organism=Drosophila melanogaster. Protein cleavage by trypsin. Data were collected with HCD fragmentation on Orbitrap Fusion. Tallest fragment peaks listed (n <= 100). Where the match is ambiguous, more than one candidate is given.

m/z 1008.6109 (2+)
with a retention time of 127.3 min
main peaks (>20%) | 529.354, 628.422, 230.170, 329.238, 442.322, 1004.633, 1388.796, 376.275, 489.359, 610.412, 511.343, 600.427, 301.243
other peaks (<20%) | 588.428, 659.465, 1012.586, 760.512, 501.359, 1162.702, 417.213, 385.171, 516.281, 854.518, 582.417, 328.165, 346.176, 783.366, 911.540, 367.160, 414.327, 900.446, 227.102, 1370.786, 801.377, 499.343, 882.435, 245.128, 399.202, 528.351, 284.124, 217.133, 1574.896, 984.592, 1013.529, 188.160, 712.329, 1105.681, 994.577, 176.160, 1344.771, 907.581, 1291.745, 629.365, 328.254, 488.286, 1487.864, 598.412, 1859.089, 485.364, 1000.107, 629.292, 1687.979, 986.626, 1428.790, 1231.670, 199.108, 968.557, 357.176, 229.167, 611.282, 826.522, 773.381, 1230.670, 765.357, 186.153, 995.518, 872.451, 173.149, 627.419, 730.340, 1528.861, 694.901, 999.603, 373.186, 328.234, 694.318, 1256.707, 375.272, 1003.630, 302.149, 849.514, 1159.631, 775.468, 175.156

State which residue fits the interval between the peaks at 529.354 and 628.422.
The separation is 99.068, consistent with valine (V) at residue mass 99.068.

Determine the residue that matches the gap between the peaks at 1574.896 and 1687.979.
Observed 113.083, residue mass 113.084, matched to leucine or isoleucine (L/I).

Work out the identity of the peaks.
376.28 -> y1 +K[TMT6plex], 489.36 -> y2 +L, 588.43 -> y3 +V, 659.47 -> y4 +A, 760.51 -> y5 +T, 907.58 -> y6 +F, 1004.63 -> y7 +P, 1105.68 -> y8 +T, 1162.70 -> y9 +G, 1291.75 -> y10 +E, 1388.80 -> y11 +P, 694.90 -> y11(2+), 1487.86 -> y12 +V, 1574.90 -> y13 +S, 1687.98 -> y14 +L, 329.24 -> b1 +[TMT6plex]-V, 442.32 -> b2 +L, 529.35 -> b3 +S, 628.42 -> b4 +V, 854.52 -> b6 +PE, 911.54 -> b7 +G, 1012.59 -> b8 +T, 1256.71 -> b10 +PF, 1428.79 -> b12 +TA, 986.63 -> y7-H2O, 1370.79 -> y11-H2O, 511.34 -> b3-H2O, 610.41 -> b4-H2O, 994.58 -> b8-H2O, 301.24 -> a1, 414.33 -> a2, 501.36 -> a3, 600.43 -> a4, 826.52 -> a6, 984.59 -> a8, 999.60 -> p-H2O(2+), 199.11 -> int. TP, 217.13 -> int. PF-CO, 227.10 -> int. PE, 245.13 -> int. PF, 284.12 -> int. PEG, 328.17 -> int. TPF-H2O, 346.18 -> int. TPF, 385.17 -> int. PEGT, 417.21 -> int. PFTA, 516.28 -> int. PFTAV, 629.29 -> int. PEGTPF, 629.37 -> int. PFTAVL, 230.17 -> cleaved tag, 1000.11 -> p-H2O(2+)+i

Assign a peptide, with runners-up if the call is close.
[TMT6plex]-VLSVPEGTPFTAVLK[TMT6plex], probability 99%

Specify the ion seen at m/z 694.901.
m/z 694.901 is due to y11(2+), that is, the last 11 residues (PEGTPFTAVLK), charge 2+.

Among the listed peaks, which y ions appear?
y1, y2, y3, y4, y5, y6, y7, y8, y9, y10, y11, y12, y13 and y14.